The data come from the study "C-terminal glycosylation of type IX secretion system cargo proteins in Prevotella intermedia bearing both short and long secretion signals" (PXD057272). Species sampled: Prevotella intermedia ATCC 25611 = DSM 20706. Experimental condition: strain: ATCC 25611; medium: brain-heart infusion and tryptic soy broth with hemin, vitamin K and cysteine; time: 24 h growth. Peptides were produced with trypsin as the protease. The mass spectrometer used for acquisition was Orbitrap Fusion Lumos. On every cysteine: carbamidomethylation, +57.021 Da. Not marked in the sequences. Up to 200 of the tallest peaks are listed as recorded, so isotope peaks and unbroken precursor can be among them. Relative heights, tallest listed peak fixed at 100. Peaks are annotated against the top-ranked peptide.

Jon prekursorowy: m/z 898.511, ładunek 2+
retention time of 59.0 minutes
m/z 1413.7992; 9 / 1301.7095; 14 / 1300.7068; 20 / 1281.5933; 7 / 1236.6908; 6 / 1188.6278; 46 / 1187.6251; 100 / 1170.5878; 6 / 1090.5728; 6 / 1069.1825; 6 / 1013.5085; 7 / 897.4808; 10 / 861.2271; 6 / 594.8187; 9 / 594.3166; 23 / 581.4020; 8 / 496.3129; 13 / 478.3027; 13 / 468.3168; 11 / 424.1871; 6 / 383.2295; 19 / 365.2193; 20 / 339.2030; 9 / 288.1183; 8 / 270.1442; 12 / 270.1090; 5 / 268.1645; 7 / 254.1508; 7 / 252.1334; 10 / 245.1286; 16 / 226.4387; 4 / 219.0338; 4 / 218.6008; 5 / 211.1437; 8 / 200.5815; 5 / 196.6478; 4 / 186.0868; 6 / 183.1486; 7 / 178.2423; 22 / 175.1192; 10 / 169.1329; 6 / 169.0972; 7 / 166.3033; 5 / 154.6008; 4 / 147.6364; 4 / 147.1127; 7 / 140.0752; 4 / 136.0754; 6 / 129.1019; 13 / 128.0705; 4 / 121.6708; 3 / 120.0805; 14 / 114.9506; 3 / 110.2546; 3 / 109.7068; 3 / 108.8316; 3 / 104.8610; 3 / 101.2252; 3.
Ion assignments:
175.1192,y1
1090.5728,y9
1187.6251,y10
594.3166,y10(2+)
1300.7068,y11
1413.7992,y12
211.1437,b2
383.2295,b4
496.3129,b5
365.2193,b4-18
478.3027,b5-18
183.1486,a2
468.3168,a5
169.0972,internal-PA
245.1286,internal-PF
252.1334,internal-PAT-18
270.1442,internal-PAT
120.0805,F immonium
594.8187,y10(2+) M+1
1188.6278,y10 M+1
1301.7095,y11 M+1
Plausible peptides:
  LPATILPPFMAELNLR: 90%
Modifications: none | Molecular formula: C84H138N20O21S | Theoretical neutral mass: 1795.0066 Da | Explained intensity: 64% | Cleavages seen: 6 of 15